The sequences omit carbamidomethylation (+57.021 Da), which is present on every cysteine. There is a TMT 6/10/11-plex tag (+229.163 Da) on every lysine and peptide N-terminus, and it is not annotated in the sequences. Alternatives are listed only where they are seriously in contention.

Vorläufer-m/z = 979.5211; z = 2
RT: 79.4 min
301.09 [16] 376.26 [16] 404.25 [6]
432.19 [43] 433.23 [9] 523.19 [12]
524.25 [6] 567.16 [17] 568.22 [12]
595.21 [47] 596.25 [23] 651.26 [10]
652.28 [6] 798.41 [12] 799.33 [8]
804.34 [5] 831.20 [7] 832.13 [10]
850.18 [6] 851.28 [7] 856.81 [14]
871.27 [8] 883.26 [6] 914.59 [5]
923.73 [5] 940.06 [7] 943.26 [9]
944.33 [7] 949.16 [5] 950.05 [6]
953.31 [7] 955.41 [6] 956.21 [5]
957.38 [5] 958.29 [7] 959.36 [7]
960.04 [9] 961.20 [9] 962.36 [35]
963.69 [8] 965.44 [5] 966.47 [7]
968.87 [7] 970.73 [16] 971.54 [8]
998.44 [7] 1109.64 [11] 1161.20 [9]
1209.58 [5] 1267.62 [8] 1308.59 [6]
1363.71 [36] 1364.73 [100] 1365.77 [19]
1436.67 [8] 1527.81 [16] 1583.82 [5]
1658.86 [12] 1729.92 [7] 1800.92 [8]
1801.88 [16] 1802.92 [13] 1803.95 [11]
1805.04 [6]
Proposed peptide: AMYPGTFYFQFK, 99%
Calculated monoisotopic mass: 1957.0214 Da; Share of listed intensity explained: 39%; Bond coverage: 10 of 11; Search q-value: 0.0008; Species: Homo sapiens; Observed mass: 1957.028 Da; Order not fixed by the main ion series: P4-G5
Peak annotations: b(1) 301.09; y(1) 376.26; a(2) 404.25; b(2) 432.19; b(2)+i 433.23; y(2) 523.19; a(3) 567.16; b(3) 595.21; b(3)+i 596.25; y(3) 651.26; y(4) 798.41; y(4)+i 799.33; b(6)-H2O 832.13; b(6) 850.18; y(5)-H2O 943.26; y(5) 961.20; p-H2O²⁺ 970.73; y(7) 1209.58; y(9) 1363.71

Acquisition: The sample is from Homo sapiens. Experimental condition: material: cells (streptavidin-enriched proximity-labeled proteins); genotype: doxycycline-inducible AT1R-APEX overexpression; extract: biotin-streptavidin enrichment; method: TMT multiplexed labeling, Orbitrap. Digestion of the proteins employed trypsin. Frag. method: CID. Fragments were measured at unit resolution, so match them within 0.5 m/z.